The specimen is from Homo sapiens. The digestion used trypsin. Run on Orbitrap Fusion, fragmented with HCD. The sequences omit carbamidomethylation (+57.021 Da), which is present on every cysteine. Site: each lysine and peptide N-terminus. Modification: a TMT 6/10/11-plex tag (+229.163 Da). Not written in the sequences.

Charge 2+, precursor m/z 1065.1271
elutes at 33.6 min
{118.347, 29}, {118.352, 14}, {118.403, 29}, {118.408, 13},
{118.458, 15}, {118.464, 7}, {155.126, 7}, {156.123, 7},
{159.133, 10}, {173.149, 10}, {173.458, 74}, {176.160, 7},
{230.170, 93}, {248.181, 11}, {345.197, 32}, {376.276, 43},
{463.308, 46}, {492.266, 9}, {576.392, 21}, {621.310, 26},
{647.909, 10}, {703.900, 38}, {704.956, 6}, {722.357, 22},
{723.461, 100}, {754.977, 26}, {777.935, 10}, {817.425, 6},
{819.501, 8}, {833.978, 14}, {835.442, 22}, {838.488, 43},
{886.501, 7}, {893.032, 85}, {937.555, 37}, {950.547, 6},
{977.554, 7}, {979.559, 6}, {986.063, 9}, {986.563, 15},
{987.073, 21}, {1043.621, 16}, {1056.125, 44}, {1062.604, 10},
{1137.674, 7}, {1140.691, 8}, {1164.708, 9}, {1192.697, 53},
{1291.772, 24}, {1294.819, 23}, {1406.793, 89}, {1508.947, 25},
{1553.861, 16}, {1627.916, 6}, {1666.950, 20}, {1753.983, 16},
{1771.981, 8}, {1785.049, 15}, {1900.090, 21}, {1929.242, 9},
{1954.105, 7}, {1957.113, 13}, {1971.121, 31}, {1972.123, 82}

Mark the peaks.
376.276 → y1+ +K
463.308 → y2+ +S
576.392 → y3+ +L
723.461 → y4+ +F
838.488 → y5+ +D
937.555 → y6+ +V
1294.819 → y7+ +K
647.909 → y7++
1508.947 → y9+ +TL
754.977 → y9++
819.501 → y10++ +E
1785.049 → y11+ +F
893.032 → y11++
345.197 → b1+ +D
492.266 → b2+ +F
621.310 → b3+ +E
722.357 → b4+ +T
835.442 → b5+ +L
1192.697 → b6+ +K
1291.772 → b7+ +V
1406.793 → b8+ +D
703.900 → b8++
1553.861 → b9+ +F
1666.950 → b10+ +L
833.978 → b10++
1753.983 → b11+ +S
817.425 → b5-H2O+
1164.708 → a6+
1056.125 → precursor-H2O++
230.170 → tag ion

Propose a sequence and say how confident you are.
DFETLKVDFLSK - 0.99